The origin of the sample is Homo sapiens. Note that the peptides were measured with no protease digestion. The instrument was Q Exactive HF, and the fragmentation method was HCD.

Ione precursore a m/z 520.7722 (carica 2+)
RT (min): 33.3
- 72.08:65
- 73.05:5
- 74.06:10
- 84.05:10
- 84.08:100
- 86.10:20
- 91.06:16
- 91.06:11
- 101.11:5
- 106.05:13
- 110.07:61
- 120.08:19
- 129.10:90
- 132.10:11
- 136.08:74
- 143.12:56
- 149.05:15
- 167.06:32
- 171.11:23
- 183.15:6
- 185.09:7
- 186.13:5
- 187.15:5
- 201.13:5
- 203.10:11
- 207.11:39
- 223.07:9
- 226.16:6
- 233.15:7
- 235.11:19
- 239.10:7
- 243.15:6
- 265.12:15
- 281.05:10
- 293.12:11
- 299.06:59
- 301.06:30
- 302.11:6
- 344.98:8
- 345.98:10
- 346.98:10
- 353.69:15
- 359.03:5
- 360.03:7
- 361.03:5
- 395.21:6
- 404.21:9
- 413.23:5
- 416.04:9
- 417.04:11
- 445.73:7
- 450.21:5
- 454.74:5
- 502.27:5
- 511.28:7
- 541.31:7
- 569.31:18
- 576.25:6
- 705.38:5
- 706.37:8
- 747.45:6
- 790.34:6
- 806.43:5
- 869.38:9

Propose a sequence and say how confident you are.
YATTENKTL (0.99)

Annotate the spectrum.
imm K-NH3 = 84.08, imm Y = 136.08, a2 = 207.11, imm L/I = 86.10, b2 = 235.11, y1 = 132.10, imm E-H2O = 84.05, imm T = 74.06, y2 = 233.15, y7-NH3++ = 395.21, y7 = 806.43, imm K = 101.11, y6 = 705.38

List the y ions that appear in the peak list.
y1, y2, y6 and y7.

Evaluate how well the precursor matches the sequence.
The calculated m/z is 520.7666, so the error is +10.8 ppm.